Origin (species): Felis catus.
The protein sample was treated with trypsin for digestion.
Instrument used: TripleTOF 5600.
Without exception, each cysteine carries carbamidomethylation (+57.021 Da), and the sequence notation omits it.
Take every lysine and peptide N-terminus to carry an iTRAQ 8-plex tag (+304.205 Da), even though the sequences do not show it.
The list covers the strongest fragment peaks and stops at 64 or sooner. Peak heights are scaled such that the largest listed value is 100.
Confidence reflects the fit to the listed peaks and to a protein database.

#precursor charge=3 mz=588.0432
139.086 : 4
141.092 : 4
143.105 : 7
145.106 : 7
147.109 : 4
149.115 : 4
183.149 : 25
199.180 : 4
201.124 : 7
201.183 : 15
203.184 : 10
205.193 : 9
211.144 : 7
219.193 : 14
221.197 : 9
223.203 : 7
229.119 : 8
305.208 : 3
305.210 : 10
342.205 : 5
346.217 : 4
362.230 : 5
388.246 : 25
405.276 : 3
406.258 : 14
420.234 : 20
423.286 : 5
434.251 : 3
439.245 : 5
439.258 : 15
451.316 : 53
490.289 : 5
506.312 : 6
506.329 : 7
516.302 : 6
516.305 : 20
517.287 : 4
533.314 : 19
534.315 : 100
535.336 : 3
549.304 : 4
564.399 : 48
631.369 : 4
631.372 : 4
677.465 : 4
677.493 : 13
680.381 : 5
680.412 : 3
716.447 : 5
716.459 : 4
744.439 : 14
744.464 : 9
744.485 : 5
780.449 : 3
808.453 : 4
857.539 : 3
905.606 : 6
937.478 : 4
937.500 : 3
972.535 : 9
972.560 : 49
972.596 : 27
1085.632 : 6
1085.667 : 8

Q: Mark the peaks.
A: y1 = 451.316, y2 = 564.399, y3 = 677.493, y5 = 905.606, b1 = 406.258, b2 = 534.315, b3 = 631.372, b4 = 744.464, b5 = 857.539, b6 = 972.560, b7 = 1085.667, b2-H2O = 516.305, b2-NH3 = 517.287, a2 = 506.329, a4 = 716.459, int(PI-CO) = 183.149, int(LD-CO) = 201.124, int(PI) = 211.144, int(LD) = 229.119, int(ILD) = 342.205, tag ion = 305.210

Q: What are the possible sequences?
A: TQPILDILLK
Assignment confidence: 98%

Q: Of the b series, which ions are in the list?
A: b1, b2, b3, b4, b5, b6 and b7.

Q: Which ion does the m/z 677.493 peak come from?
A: m/z 677.493 is y3: the last 3 residues (LLK), charge 1+.